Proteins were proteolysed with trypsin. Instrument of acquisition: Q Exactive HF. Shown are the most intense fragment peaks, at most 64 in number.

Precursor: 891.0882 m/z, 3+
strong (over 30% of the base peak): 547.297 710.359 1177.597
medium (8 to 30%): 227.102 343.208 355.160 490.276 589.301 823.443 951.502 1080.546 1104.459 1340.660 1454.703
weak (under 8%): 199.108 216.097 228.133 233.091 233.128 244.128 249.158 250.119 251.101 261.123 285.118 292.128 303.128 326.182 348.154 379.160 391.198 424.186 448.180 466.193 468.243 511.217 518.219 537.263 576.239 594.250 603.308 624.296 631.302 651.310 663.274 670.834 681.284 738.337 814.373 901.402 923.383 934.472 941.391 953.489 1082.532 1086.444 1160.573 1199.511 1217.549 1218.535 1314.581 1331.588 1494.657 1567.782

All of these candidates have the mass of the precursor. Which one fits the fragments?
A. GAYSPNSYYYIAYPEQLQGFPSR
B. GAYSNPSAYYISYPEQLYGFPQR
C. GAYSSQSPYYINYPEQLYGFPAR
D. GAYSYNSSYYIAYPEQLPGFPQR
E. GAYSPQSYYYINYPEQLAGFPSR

GAYSSQSPYYINYPEQLYGFPAR, choice C. Ion matches (b and y): 2 for A, 3 for B, 23 for C, 3 for D and 2 for E.

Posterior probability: 99%
Explained peaks:
1177.597: y10
710.359: y6
547.297: y5
343.208: y3
823.443: y7
355.160: internal PEQ
951.502: y8
1454.703: y12
1340.660: y11
1080.546: y9
589.301: y10++
227.102: internal PE
1104.459: b10
490.276: y4
814.373: internal PYYINY
424.186: internal PYY
651.310: internal PYYIN
681.284: b7
670.834: y11++
261.123: internal PY
941.391: b9
1331.588: b12
1217.549: b11
379.160: b4
228.133: internal IN
292.128: b3
326.182: y3-NH3
1494.657: b13
199.108: internal PE-CO
391.198: internal YIN
594.250: b6
1086.444: b10-H2O
468.243: internal PEQL
1567.782: y13
1160.573: y10-NH3
663.274: b7-H2O
511.217: internal SPYY
233.128: internal PY-CO
466.193: b5
934.472: y8-NH3
285.118: internal SSQ-H2O
631.302: internal PEQLY
923.383: b9-H2O
303.128: internal SSQ
448.180: b5-H2O
576.239: b6-H2O
348.154: internal SPY
216.097: internal SQ
251.101: internal YS
233.091: internal YS-H2O